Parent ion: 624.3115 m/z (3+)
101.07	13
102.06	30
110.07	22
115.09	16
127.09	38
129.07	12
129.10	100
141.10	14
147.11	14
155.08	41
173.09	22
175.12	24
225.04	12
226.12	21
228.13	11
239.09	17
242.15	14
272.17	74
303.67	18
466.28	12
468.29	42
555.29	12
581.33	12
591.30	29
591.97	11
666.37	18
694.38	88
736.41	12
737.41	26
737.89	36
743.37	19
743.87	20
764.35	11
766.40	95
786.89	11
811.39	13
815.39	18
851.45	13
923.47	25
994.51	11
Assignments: no ion series assigned
Peptide matches: not identified

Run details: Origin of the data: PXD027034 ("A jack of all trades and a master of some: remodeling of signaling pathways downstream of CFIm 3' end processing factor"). Sample origin: Homo sapiens. What were the spectra measured on? Q Exactive HF.